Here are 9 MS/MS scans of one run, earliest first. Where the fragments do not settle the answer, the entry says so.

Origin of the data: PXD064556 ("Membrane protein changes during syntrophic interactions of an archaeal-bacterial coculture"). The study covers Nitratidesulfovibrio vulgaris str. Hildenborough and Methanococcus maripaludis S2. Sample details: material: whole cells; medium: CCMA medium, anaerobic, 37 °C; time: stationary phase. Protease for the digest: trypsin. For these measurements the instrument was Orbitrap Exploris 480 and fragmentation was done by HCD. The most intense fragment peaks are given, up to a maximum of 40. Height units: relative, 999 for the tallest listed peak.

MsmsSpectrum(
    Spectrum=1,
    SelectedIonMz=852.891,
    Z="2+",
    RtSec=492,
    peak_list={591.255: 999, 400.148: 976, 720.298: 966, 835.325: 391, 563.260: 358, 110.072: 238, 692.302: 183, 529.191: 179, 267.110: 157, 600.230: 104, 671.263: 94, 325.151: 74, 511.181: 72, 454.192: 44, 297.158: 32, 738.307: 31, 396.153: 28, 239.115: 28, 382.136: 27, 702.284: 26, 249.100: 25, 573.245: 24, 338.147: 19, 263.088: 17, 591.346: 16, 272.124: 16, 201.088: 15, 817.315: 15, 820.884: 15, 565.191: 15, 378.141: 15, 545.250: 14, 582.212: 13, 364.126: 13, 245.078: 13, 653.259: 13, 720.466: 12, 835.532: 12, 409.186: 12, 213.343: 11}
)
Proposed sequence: unknown

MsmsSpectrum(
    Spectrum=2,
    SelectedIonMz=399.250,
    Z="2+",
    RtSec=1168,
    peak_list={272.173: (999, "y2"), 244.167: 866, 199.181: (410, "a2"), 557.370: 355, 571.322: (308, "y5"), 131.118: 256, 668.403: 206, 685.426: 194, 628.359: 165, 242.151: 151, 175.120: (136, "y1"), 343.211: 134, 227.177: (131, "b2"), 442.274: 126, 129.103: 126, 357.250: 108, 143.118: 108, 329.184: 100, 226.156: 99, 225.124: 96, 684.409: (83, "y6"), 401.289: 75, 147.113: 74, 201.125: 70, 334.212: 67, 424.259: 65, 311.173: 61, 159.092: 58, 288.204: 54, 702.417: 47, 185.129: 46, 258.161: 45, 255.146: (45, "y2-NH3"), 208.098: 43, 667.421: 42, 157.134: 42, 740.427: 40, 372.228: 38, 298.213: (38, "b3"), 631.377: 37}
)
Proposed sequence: IIAIDPR, more likely than not

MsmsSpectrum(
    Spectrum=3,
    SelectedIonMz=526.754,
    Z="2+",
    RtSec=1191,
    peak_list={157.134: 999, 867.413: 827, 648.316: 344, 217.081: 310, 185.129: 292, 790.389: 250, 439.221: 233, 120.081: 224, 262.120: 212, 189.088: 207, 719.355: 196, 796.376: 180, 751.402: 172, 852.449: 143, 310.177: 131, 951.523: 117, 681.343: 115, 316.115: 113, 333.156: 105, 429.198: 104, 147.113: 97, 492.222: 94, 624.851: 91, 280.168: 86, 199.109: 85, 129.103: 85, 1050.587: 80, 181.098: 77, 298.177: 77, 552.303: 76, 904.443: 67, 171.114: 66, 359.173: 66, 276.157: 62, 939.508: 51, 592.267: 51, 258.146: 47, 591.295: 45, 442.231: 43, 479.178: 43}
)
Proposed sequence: no confident match
Part of the spectrum fits: AIADEIYEK/2 at m/z 526.27, with y1 147.113, b2 185.129, y2 276.157, y3 439.221, y4 552.303, y5 681.343, y6 796.376, y7 867.413

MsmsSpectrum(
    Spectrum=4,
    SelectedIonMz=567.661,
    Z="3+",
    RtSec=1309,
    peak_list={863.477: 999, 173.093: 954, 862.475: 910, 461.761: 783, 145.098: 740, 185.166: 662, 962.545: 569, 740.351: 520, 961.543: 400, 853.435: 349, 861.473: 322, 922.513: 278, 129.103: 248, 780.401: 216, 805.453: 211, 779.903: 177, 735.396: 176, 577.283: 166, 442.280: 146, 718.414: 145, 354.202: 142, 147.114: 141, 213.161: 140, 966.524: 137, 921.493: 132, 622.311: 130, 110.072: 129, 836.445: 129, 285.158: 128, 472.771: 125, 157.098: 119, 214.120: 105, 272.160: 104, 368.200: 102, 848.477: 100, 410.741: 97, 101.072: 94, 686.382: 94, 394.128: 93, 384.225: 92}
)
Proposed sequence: none found

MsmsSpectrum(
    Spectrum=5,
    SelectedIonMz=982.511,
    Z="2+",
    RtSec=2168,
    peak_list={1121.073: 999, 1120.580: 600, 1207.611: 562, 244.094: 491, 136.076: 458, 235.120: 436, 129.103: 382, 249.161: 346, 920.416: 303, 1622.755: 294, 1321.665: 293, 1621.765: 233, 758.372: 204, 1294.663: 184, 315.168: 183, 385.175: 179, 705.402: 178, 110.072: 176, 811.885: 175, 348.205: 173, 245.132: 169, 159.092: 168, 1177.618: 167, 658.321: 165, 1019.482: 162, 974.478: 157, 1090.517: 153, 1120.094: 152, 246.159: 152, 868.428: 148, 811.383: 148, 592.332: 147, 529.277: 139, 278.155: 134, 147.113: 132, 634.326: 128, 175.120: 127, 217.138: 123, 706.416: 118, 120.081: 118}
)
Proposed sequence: unknown
Part of the spectrum fits: DAGVPTADFAVFDEPADAR/2 at m/z 982.46, with y1 175.120, b3 244.094, y5 529.277, y8 920.416, y9 1019.482, y10 1090.517

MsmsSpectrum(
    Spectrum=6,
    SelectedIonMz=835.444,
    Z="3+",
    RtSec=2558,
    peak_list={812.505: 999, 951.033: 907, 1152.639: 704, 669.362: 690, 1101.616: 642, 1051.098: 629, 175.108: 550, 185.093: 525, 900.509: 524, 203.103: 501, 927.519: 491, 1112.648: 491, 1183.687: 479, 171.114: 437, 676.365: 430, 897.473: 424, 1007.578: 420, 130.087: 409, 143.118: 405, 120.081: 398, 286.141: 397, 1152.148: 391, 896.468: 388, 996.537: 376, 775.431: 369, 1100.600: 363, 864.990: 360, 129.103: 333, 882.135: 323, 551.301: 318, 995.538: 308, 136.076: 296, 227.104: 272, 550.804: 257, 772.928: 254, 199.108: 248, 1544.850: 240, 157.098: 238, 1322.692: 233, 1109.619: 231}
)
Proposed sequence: no reliable match

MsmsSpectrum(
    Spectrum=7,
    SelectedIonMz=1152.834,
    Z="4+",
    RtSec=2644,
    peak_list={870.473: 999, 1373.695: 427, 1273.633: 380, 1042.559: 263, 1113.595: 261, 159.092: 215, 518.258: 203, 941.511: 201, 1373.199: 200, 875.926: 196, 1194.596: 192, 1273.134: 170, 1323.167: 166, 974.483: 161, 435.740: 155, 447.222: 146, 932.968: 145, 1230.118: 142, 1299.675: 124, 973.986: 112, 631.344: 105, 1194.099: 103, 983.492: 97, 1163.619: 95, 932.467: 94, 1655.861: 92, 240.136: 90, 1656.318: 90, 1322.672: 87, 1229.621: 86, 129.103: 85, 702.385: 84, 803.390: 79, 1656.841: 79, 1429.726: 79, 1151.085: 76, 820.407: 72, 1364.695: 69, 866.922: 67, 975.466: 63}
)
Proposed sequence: no confident match

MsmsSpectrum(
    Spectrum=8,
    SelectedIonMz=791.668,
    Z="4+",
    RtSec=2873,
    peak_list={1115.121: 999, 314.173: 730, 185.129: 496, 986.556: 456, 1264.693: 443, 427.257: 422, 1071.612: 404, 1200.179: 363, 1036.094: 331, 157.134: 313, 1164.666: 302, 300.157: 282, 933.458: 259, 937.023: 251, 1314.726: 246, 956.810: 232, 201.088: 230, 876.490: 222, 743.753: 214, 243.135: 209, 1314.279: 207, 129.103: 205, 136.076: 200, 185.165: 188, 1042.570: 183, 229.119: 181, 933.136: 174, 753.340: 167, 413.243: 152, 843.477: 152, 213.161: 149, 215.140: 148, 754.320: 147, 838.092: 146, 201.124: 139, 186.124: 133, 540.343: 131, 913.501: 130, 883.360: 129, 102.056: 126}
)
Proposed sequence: unassigned

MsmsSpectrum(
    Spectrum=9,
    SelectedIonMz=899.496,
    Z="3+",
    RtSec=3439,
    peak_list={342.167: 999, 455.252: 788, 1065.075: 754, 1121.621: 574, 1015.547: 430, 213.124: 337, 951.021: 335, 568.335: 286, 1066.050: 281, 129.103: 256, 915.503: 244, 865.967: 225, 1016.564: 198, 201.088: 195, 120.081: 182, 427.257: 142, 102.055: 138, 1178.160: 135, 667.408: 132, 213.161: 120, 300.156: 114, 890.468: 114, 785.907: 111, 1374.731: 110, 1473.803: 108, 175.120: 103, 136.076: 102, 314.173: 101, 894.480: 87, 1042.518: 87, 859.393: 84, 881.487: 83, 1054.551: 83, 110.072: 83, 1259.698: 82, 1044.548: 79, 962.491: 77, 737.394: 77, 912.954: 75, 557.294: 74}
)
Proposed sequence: no confident match